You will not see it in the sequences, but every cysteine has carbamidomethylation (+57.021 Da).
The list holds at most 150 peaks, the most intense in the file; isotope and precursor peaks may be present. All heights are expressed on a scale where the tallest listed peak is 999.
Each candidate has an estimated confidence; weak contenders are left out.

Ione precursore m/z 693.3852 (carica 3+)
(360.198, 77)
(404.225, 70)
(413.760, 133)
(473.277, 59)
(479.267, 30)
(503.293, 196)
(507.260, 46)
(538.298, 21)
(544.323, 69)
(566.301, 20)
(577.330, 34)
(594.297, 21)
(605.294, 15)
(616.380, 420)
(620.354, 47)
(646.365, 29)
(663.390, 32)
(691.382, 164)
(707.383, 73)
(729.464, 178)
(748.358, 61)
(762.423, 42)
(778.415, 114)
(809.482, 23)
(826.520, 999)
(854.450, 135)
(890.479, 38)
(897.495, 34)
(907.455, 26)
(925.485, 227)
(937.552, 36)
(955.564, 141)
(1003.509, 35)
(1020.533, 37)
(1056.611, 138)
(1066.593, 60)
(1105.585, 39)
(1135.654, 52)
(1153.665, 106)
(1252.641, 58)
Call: FPYVLAYAPTEPILVQTR (99%)
Error: +4.3 ppm
Bonds covered: 12 of 17
Stretches of unproven order: F1-V4, Q16-R18
Annotated peaks: 826.520 y7+, 616.380 y5+, 925.485 b8+, 503.293 y4+, 729.464 y6+, 691.382 b6+, 955.564 y8+, 1056.611 y9+, 854.450 b7+, 413.760 y7++, 1153.665 y10+, 707.383 int PYVLAY, 404.225 y3+, 473.277 int PYVL, 1252.641 b11+, 1135.654 y10-H2O+, 620.354 b5+, 507.260 b4+, 1105.585 b10-H2O+, 937.552 y8-H2O+, 577.330 y10++, 897.495 a8+, 663.390 a6+, 479.267 a4+, 809.482 y7-NH3+

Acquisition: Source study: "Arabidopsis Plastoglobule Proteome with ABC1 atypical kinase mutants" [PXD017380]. This sample is of Arabidopsis thaliana origin. Sample conditions: strain: Col-0; time: 2.5 weeks growth; medium: soil, 16 hour photoperiod. The peptides come from proteins digested with trypsin. Mass spectrometer used: Q Exactive.